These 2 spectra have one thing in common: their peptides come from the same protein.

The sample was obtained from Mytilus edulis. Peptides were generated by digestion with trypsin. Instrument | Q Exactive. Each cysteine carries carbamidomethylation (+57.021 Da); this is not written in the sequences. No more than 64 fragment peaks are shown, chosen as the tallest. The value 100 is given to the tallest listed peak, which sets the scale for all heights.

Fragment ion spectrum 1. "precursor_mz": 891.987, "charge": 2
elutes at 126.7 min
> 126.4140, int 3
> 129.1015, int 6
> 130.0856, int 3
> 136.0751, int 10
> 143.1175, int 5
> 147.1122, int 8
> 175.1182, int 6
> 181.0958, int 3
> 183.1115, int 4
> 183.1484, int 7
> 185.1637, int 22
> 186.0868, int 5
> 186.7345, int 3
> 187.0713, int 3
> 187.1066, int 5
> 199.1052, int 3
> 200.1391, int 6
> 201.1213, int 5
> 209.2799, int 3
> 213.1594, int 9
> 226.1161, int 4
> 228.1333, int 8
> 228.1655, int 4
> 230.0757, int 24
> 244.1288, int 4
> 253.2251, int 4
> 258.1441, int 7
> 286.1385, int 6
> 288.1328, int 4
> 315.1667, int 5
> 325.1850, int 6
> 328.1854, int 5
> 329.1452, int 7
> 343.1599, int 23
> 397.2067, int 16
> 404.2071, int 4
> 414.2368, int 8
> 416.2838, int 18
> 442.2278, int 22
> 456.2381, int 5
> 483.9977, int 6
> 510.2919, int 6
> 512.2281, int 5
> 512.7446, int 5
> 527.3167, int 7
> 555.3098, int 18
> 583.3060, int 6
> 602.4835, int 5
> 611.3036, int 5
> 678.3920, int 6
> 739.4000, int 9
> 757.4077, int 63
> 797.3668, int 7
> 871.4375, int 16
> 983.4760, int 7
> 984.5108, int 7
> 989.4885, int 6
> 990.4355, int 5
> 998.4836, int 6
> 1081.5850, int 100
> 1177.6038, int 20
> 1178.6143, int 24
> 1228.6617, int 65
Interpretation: LVDNIFPLNPEDGLVK (99%)
Marked peaks:
129.1015	y1-H2O
130.0856	y1-NH3
147.1122	y1
185.1637	a2
200.1391	internal NI-CO
213.1594	b2
228.1333	internal NI
230.0757	internal DN
286.1385	internal DGL
325.1850	internal PLN
328.1854	b3
329.1452	internal VDN
343.1599	internal DNI
416.2838	y4
442.2278	b4
527.3167	a5
555.3098	b5
611.3036	internal PEDGLV
739.4000	y7-H2O
757.4077	y7
871.4375	y8
1081.5850	y10
1228.6617	y11

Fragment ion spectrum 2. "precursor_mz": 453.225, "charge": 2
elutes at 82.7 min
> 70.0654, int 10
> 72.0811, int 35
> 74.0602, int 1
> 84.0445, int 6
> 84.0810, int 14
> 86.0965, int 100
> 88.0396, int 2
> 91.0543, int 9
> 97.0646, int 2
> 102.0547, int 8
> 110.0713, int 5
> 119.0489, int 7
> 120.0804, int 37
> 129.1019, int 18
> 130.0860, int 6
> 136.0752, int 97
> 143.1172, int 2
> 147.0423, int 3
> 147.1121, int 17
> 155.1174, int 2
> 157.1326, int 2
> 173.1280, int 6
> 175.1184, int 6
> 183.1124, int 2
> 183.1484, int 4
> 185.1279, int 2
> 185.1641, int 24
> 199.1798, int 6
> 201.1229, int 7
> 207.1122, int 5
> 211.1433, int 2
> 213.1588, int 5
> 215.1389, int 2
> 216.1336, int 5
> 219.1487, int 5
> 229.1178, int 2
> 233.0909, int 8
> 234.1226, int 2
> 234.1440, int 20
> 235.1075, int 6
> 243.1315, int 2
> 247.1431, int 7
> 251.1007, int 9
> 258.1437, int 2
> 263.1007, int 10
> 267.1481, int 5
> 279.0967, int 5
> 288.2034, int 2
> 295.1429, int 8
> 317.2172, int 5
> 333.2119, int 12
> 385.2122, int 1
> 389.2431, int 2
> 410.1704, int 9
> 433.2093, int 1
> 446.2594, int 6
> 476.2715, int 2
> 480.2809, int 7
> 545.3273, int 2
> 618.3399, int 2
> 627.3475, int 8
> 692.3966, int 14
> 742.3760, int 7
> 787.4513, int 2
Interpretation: YDFFVSK (99%)
Marked peaks:
72.0811	Imm-V
84.0810	Imm-K-NH3
88.0396	Imm-D
120.0804	Imm-F
129.1019	y1-H2O
130.0860	y1-NH3
136.0752	Imm-Y
147.1121	y1
216.1336	y2-H2O
219.1487	internal FV-CO
234.1440	y2
235.1075	internal DF-CO
247.1431	internal FV
251.1007	a2
263.1007	internal DF
267.1481	internal FF-CO
279.0967	b2
295.1429	internal FF
333.2119	y3
410.1704	internal DFF
480.2809	y4
627.3475	y5
742.3760	y6

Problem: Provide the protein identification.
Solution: EFR3 (MEDL_44785, A0A8S3TLF2).

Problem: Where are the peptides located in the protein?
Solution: LVDNIFPLNPEDGLVK (17-32), YDFFVSK (138-144).

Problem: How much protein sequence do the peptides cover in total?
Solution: The covered part amounts to 23 of 711 residues (3%).